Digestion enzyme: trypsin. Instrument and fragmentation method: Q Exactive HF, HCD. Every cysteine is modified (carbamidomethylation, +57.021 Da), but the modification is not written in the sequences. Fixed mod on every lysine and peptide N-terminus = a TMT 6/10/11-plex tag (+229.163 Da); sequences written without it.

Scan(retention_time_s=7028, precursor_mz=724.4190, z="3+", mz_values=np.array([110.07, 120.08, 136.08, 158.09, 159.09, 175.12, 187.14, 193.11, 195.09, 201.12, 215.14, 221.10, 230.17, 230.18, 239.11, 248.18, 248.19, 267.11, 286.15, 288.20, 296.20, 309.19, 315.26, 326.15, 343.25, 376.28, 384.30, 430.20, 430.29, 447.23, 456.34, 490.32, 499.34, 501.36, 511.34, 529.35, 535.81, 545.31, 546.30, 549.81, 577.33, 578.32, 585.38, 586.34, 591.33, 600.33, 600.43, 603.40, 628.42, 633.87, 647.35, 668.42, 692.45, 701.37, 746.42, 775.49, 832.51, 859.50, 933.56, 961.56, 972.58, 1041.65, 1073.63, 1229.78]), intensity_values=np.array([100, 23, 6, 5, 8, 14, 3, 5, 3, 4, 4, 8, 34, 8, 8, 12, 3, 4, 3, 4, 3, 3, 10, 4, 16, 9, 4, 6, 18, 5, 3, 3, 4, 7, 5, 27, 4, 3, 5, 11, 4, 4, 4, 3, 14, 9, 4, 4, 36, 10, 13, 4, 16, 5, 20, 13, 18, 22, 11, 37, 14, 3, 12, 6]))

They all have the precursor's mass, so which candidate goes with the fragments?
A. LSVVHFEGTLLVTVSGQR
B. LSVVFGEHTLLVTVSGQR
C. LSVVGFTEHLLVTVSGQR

Option B.

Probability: 99%
Ion assignments:
y1 175.12
y4 447.23
y5 546.30
y6 647.35
y7 746.42
y8 859.50
y9 972.58
y10 1073.63
b1 343.25
b2 430.29
b3 529.35
b4 628.42
b5 775.49
b6 832.51
b7 961.56
b8 2+ 549.81
b9 2+ 600.33
y1-NH3 158.09
y2-NH3 286.15
y4-NH3 430.20
b3-H2O 511.34
b9-H2O 2+ 591.33
a1 315.26
a3 501.36
a4 600.43
a7 933.56
internal TL-CO 187.14
internal VT 201.12
internal TL 215.14
internal HT-H2O 221.10
internal HT 239.11
internal EH 267.11
immonium H 110.07
immonium F 120.08
whole tag 230.17